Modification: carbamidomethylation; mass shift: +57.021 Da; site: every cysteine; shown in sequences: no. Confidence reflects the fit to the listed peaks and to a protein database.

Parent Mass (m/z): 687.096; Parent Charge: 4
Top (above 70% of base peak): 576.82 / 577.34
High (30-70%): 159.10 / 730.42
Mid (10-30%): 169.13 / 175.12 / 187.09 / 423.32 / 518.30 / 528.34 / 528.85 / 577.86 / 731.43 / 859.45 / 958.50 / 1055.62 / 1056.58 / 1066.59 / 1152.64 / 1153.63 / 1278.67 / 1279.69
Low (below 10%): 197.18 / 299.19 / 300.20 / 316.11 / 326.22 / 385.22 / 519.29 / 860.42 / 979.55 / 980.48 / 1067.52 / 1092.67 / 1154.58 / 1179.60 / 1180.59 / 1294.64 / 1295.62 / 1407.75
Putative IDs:
#1 GELGQFYRDIVWEPPVEPDNTKR (99%)
Mods: none
Calculated mass: 2744.3558 Da
Matched intensity: 68%
Backbone bonds with an ion: 12 of 22
Source protein: Inter alpha-trypsin inhibitor, heavy chain 4 (Itih4, A6X935)
Position in protein: 885-907
Species: Mus musculus
Precursor neutral mass: 2744.355 Da
Stretches of unproven order: G1-E2, G4-D9, W12-E13, P18-D19, N20-K22
Fragment ions: imm. W (159.10), b2-H2O (169.13), y1 (175.12), b2 (187.09), b3 (300.20), y4 (518.30), y9++ (528.34), y10++ (576.82), y6 (730.42), y6 M+1 (731.43), y7 (859.45), y7 M+1 (860.42), y8 (958.50), y9 (1055.62), y9 M+1 (1056.58), b9 (1066.59), b9 M+1 (1067.52), y10 (1152.64), y10 M+1 (1153.63), b10 (1179.60), b10 M+1 (1180.59), b11 (1278.67), b11 M+1 (1279.69)

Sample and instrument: Biological source: Mus musculus. Digestion of the proteins employed trypsin. The fragment scans are low resolution (about ±0.5 m/z).